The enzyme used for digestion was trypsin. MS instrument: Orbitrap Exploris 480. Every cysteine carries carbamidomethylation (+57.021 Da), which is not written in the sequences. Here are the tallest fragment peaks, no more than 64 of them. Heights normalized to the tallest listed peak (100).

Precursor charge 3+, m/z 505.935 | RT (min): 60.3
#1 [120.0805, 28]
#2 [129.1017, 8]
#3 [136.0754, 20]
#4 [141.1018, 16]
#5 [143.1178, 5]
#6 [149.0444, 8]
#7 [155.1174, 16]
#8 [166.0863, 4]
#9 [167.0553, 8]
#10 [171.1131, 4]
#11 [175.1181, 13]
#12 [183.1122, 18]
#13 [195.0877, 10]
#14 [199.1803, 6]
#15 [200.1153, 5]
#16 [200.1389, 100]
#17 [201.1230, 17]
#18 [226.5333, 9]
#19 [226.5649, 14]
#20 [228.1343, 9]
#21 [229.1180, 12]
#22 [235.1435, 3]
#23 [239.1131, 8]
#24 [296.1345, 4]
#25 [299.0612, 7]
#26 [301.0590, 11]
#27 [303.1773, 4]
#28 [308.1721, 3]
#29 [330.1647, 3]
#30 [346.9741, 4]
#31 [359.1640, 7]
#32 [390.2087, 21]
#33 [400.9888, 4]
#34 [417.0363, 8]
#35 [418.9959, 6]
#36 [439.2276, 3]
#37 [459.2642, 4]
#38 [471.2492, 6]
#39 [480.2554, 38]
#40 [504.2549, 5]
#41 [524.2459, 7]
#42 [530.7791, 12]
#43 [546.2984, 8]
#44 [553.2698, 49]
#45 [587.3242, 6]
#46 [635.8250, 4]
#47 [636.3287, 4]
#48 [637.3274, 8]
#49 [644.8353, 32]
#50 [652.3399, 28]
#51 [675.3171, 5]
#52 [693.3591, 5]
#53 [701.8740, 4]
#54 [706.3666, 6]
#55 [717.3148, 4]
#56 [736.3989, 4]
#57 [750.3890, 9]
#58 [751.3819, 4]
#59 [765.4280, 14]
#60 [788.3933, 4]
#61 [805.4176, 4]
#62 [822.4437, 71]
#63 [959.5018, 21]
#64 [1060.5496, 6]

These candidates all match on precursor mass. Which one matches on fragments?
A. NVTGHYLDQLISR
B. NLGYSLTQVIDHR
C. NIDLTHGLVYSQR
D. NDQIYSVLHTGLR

Chosen: C (NIDLTHGLVYSQR). Count the b and y ions that match: 1 for A, 3 for B, 14 for C and 1 for D.

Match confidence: confident
Peak labels: [(175.12, "y1"), (303.18, "y2"), (390.21, "y3"), (553.27, "y4"), (652.34, "y5"), (765.43, "y6"), (822.44, "y7"), (959.50, "y8"), (480.26, "y8^2"), (1060.55, "y9"), (530.78, "y9^2"), (587.32, "y10^2"), (644.84, "y11^2"), (228.13, "b2"), (805.42, "y7-NH3"), (471.25, "y8-H2O^2"), (635.83, "y11-H2O^2"), (636.33, "y11-NH3^2"), (200.14, "a2"), (143.12, "internal GL-CO"), (171.11, "internal GL"), (195.09, "internal HG"), (201.12, "internal ID-CO"), (229.12, "internal ID"), (239.11, "internal TH"), (296.13, "internal THG"), (308.17, "internal HGL"), (330.16, "internal DLT"), (136.08, "imm. Y")]